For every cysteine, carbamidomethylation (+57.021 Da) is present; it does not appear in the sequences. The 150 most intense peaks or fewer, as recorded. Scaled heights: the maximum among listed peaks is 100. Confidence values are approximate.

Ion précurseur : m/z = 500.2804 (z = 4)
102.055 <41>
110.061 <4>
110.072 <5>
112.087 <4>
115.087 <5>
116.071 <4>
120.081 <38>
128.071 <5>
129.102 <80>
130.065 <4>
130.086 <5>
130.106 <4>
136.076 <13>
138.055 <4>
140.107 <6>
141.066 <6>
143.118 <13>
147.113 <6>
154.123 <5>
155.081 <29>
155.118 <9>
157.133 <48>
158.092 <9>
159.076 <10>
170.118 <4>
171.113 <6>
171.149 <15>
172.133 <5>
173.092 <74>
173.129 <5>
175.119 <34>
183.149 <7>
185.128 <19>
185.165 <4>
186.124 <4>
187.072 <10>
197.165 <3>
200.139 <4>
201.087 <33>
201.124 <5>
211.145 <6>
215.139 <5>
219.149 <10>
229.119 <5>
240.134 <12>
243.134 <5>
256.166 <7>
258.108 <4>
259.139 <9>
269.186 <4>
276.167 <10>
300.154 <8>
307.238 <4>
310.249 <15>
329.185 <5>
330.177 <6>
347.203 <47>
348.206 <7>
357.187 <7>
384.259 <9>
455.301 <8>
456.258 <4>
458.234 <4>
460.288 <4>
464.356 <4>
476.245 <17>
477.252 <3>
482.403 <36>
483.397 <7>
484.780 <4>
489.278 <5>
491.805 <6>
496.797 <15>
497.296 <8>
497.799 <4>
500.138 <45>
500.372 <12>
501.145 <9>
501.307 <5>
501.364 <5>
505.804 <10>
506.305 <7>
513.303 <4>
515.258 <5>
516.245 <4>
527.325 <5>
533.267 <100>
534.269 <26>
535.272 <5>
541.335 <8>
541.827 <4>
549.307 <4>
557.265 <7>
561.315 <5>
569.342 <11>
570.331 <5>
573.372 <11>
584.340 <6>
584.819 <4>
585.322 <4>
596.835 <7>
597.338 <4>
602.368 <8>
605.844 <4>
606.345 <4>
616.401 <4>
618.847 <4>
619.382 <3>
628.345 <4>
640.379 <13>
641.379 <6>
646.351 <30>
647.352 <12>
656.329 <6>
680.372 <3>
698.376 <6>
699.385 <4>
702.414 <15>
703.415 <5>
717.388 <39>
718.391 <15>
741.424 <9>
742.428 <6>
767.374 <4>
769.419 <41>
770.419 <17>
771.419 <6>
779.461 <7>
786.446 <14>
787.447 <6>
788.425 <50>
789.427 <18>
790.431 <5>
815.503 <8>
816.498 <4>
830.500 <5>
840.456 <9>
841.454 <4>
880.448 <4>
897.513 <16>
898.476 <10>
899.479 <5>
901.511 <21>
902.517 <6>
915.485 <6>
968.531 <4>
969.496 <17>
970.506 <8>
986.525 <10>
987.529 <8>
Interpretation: AEAERVLAEKLAAIGEATR, confident, 99%
Bonds covered: 15 of 18
Species: Homo sapiens
Identified fragments: 102.055 imm. E, 112.087 imm. R-NH3, 143.118 IG-CO internal, 157.133 LA-CO internal, 158.092 y1-NH3+, 159.076 GE-CO internal, 171.113 IG internal, 173.092 a2+, 175.119 y1+, 185.128 LA internal, 187.072 GE internal, 201.087 b2+, 256.166 LAA internal, 258.108 GEA internal, 259.139 y2-NH3+, 276.167 y2+, 300.154 IGE internal, 330.177 y3-NH3+, 347.203 y3+, 348.206 y3+ M+1, 357.187 AER internal, 384.259 KLAA internal, 456.258 AERV internal, 458.234 y4-H2O+, 476.245 y4+, 477.252 y4+ M+1, 515.258 y5-H2O+, 516.245 y5-NH3+, 533.267 y5+, 534.269 y5+ M+1, 535.272 y5+ M+2, 557.265 b5+, 596.835 b11-H2O++, 597.338 b11-H2O++ M+1, 605.844 b11++, 606.345 b11++ M+1, 628.345 y6-H2O+, 646.351 y6+, 647.352 y6+ M+1, 656.329 b6+, 717.388 y7+, 718.391 y7+ M+1, 741.424 a7+, 742.428 a7+ M+1, 769.419 b7+, 770.419 b7+ M+1, 771.419 b7+ M+2, 788.425 y8+, 789.427 y8+ M+1, 790.431 y8+ M+2, 840.456 b8+, 841.454 b8+ M+1, 901.511 y9+, 902.517 y9+ M+1, 969.496 b9+, 970.506 b9+ M+1

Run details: The sample originates from Homo sapiens. The protease used was trypsin. Fragmentation mode: HCD.